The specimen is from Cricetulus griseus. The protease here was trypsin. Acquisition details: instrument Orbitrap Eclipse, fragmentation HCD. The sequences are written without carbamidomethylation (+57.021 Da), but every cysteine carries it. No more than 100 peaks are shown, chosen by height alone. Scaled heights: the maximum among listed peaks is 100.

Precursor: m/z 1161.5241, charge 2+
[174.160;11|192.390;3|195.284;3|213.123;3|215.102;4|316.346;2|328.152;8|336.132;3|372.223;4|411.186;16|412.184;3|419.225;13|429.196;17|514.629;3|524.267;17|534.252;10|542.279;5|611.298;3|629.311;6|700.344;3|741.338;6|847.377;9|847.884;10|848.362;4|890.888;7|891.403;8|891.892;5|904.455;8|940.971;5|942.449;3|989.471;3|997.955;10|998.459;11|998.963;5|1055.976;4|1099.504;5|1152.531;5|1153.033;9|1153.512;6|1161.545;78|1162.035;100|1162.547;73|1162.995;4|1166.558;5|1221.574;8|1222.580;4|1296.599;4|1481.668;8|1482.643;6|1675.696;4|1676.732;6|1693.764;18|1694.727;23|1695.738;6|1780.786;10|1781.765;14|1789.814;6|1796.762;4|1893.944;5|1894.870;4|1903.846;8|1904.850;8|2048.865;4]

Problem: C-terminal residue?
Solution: It is lysine (K).

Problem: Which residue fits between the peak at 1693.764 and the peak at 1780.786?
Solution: The spacing of 87.022 matches serine (S), whose residue mass is 87.032.

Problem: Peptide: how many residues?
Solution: The peptide has 20 residues.

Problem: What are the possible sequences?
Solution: [Acetyl]-AVDTLSPDWEFDRVDDGSQK - 0.99

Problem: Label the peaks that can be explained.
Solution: 213.123: b2, 215.102: internal-VD, 328.152: b3, 411.186: b4-H2O, 419.225: y4, 429.196: b4, 524.267: b5-H2O, 534.252: y5, 542.279: b5, 611.298: b6-H2O, 629.311: b6, 741.338: y12++, 847.377: y14++, 847.884: y14++ 13C, 890.888: y15++, 904.455: y8, 997.955: y17++, 998.459: y17++ 13C, 998.963: y17++ 13C2, 1152.531: parent-H2O++, 1153.033: parent-NH3++, 1166.558: y10, 1481.668: y12, 1676.732: y14-NH3, 1693.764: y14, 1780.786: y15, 1903.846: b16, 1904.850: b16 13C

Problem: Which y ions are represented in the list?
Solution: y4, y5, y8, y10, y12, y14, y15 and y17.

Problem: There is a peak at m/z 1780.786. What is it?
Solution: m/z 1780.786 represents y15, namely the last 15 residues (SPDWEFDRVDDGSQK), charge 1+.

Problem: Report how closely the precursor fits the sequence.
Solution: The m/z calculates to 1161.5297, so the error is -4.8 ppm.